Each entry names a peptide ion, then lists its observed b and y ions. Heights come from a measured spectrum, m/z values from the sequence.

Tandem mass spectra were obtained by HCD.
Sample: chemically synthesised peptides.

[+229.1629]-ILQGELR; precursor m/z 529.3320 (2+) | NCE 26
175.119[190] (y1)
288.203[949] (y2)
343.254[150] (b1)
456.338[80] (b2)
474.267[30] (y4)
584.397[80] (b3)
602.326[40] (y5)
641.418[60] (b4)
715.410[180] (y6)
770.461[999] (b5)
883.545[170] (b6)

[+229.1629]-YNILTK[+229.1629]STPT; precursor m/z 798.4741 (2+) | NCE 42
217.118[200] (y2)
393.234[470] (b1)
507.276[999] (b2)
596.379[310] (b6++)
620.361[789] (b3)
639.895[300] (b7++)
690.419[180] (b8++)
733.445[689] (b4)
762.456[150] (y5)
834.492[400] (b5)
863.504[190] (y6)
976.588[120] (y7)
1203.715[80] (y9)

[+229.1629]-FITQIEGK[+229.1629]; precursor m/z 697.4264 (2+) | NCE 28
377.239[999] (b1)
433.297[999] (y2)
490.323[999] (b2)
562.340[749] (y3)
591.370[500] (b3)
675.424[999] (y4)
719.429[500] (b4)
803.482[250] (y5)
832.513[250] (b5)
904.530[749] (y6)
961.556[250] (b6)
1017.614[250] (y7)

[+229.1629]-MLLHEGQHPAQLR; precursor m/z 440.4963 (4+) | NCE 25
175.119[40] (y1)
288.203[30] (y2)
292.679[999] (y5++)
361.211[100] (b1)
362.723[130] (b4++)
391.535[170] (y10+++)
392.545[80] (b8+++)
416.262[180] (y3)
427.244[80] (b5++)
429.230[20] (y11+++)
448.575[40] (b10+++)
453.749[90] (y8++)
455.755[70] (b6++)
474.295[200] (b2)
487.299[250] (y4)
491.261[20] (b11+++)
518.270[210] (y9++)
519.784[330] (b7++)
584.352[440] (y5)
586.800[160] (y10++)
587.379[300] (b3)
588.313[320] (b8++)
721.410[30] (y6)
724.438[30] (b4)
853.480[20] (b5)
906.490[10] (y8)
910.502[20] (b6)
1038.560[100] (b7)

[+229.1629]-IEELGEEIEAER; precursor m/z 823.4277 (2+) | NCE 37
175.119[999] (y1)
304.162[80] (y2)
343.254[699] (b1)
375.199[549] (y3)
472.297[939] (b2)
504.241[130] (y4)
601.339[639] (b3)
617.325[400] (y5)
714.424[380] (b4)
746.368[260] (y6)
771.445[280] (b5)
875.411[60] (y7)
900.488[579] (b6)
932.432[410] (y8)
1029.530[939] (b7)
1045.516[440] (y9)
1142.614[220] (b8)
1174.559[330] (y10)
1271.657[260] (b9)
1303.601[549] (y11)
1342.694[70] (b10)

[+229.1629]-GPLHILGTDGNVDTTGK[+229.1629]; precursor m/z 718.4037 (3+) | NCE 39
287.192[40] (b1)
317.697[999] (b4++)
318.200[240] (y4++)
374.239[250] (b5++)
376.276[90] (y1)
430.781[60] (b6++)
433.297[240] (y2)
459.292[80] (b7++)
497.328[659] (b3)
509.816[20] (b8++)
534.345[200] (y3)
567.329[100] (b9++)
595.840[60] (b10++)
634.387[490] (b4)
635.393[410] (y4)
652.862[90] (b11++)
702.396[20] (b12++)
747.471[150] (b5)
750.419[340] (y5)
760.412[40] (y13++)
849.488[70] (y6)
860.556[100] (b6)
917.577[20] (b7)
963.531[30] (y7)
1020.552[60] (y8)
1135.579[30] (y9)
1236.627[20] (y10)
1293.648[30] (y11)

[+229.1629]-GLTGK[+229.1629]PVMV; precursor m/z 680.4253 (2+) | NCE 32
249.127[60] (y2)
287.192[130] (b1)
400.276[170] (b2)
445.248[100] (y4)
458.305[819] (b5++)
501.323[120] (b3)
506.831[50] (b6++)
556.366[889] (b7++)
558.345[50] (b4)
621.886[999] (b8++)
859.527[110] (y6)
915.603[130] (b5)
960.575[150] (y7)
1073.659[30] (y8)